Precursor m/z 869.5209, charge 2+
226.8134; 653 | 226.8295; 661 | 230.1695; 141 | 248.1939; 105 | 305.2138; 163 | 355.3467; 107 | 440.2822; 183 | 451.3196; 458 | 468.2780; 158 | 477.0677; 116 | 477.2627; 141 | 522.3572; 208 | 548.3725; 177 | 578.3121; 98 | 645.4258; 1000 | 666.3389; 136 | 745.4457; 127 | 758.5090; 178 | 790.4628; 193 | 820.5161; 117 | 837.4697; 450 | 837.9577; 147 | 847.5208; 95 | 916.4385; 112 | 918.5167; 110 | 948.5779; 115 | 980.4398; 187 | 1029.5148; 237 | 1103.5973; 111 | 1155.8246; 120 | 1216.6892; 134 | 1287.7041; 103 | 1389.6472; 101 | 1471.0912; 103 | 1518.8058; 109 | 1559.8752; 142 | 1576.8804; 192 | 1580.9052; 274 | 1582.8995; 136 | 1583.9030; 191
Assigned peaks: 451.3196 y1 +K(+304.21), 522.3572 y2 +A, 820.5161 y5 +ANL, 948.5779 y6 +Q, 477.2627 b2 +(+304.21)-GD, 578.3121 b3 +T, 790.4628 b5 +LV, 918.5167 b6 +Q, 1103.5973 b8 +AN, 1216.6892 b9 +L, 1287.7041 b10 +A, 305.2138 tag ion
Likeliest peptide: (+304.21)-GDTLVQANLAK(+304.21) - very strong, 99%
Explained intensity: 24%
Bonds covered: 7 of 10
Precursor neutral mass: 1737.027 Da

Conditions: Enzymatic digestion was performed using trypsin. Mass spectrometer: Orbitrap Fusion Lumos.